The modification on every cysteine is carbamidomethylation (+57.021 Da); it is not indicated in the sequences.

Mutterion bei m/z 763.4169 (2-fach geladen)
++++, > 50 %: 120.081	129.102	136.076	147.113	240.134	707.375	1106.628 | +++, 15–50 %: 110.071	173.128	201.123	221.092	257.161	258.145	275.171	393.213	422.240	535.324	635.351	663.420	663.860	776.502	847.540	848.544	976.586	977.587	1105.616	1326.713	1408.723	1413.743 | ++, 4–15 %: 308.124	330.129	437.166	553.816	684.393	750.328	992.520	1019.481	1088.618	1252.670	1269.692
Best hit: LSGYEEALKIFQK, secure, 99%
PTMs: none | Chemical formula: C71H112N16O21 | Monoisotopic mass: 1524.8188 Da | Precursor mass error: +0.3 ppm | Protein's organism: Homo sapiens
Assigned peaks: {"120.081": "imm. F", "129.102": "y(1)-H2O", "136.076": "imm. Y", "147.113": "y(1)", "173.128": "a(2)", "201.123": "b(2)", "221.092": "int(GY)", "240.134": "b(3)-H2O", "257.161": "y(2)-H2O", "258.145": "b(3)", "275.171": "y(2)", "308.124": "int(SGY)", "330.129": "int(EEA)", "422.240": "y(3)", "437.166": "int(SGYE)", "535.324": "y(4)", "663.420": "y(5)", "750.328": "b(7)", "776.502": "y(6)", "847.540": "y(7)", "848.544": "y(7) M+1", "976.586": "y(8)", "1105.616": "y(9)"}

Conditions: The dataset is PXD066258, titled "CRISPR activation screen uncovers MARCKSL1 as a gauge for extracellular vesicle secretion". organism=Homo sapiens. Digestion protease: trypsin. Frag. method: HCD.